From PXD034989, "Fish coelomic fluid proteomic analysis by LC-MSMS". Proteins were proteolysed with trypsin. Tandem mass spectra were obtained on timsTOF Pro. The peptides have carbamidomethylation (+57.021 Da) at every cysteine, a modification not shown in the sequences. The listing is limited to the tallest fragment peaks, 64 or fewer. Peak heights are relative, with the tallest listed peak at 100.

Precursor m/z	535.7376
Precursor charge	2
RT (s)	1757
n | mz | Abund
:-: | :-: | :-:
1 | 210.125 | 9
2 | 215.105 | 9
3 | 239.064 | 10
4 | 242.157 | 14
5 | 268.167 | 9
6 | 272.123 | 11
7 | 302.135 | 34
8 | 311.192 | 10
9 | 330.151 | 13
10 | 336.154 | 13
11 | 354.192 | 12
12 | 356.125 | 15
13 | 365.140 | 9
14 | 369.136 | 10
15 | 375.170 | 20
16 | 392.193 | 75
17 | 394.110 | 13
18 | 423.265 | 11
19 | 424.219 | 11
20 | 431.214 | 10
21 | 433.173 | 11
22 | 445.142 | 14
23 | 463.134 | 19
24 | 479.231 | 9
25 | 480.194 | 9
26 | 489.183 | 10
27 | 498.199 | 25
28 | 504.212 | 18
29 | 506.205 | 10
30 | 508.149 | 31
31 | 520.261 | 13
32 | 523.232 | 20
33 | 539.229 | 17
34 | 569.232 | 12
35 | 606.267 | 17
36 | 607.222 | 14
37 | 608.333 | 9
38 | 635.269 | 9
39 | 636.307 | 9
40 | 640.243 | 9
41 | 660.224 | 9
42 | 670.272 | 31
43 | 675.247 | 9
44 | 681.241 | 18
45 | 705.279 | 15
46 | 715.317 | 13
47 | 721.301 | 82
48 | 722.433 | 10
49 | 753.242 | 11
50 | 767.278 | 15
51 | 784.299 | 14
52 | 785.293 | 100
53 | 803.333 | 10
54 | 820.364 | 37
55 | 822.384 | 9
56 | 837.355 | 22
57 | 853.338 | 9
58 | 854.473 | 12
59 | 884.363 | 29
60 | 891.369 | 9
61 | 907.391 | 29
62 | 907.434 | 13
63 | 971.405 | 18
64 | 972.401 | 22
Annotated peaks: 268.167 b3-H2O+, 302.135 SVD internal, 375.170 y3-NH3+, 392.193 y3+, 394.110 DM[Oxidation]M internal, 506.205 y4-NH3+, 508.149 DM[Oxidation]MN internal, 523.232 y4+, 606.267 y5-CH4SO+, 670.272 y5+, 721.301 y6-CH4SO+, 767.278 y6-H2O+, 785.293 y6+, 820.364 y7-CH4SO+, 884.363 y7+, 907.391 y8-CH4SO+, 971.405 y8+, 972.401 y8+ iso1
Peptide matches: {"VSVDM[Oxidation]MNMK": "favoured", "VSVDMM[Oxidation]NMK": "outside chance"}
Too few site-determining ions to place the modification firmly.